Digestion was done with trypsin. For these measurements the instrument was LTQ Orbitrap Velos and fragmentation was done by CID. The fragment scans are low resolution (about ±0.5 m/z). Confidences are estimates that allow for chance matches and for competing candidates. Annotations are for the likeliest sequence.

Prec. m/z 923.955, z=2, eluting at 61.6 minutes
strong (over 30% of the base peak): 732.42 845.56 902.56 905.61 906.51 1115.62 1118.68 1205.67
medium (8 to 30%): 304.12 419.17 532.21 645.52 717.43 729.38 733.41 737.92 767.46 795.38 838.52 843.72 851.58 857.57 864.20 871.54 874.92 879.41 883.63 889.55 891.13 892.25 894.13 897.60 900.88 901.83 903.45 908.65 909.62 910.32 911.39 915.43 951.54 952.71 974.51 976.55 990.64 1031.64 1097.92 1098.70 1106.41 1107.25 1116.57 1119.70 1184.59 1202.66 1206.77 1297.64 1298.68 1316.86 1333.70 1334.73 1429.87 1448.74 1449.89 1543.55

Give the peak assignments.
- y2 +ER, 304.12
- y3 +D, 419.17
- y4 +I, 532.21
- y5 +I, 645.52
- y6 +S, 732.42
- y7 +L, 845.56
- y8 +G, 902.56
- y9 +E, 1031.64
- y10 +S, 1118.68
- y11 +S, 1205.67
- y12 +Q, 1333.70
- y13 +D, 1448.74
- b7, 729.38
- b11, 1115.62
- b12 +S, 1202.66
- b12-18, 1184.59
- b13-18, 1297.64
- a10, 974.51
- y6+i, 733.41
- y8+i, 903.45
- b11+i, 1116.57
- y10+i, 1119.70
- y11+i, 1206.77
- y12+i, 1334.73
- y13+i, 1449.89

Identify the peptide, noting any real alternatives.
VDALDQSSEGLSIIDER [99%]

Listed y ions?
y2, y3, y4, y5, y6, y7, y8, y9, y10, y11, y12 and y13.

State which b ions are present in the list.
b7, b11 and b12.

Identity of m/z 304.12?
At m/z 304.12 the ion is y2, which denotes the last 2 residues (ER), charge 1+.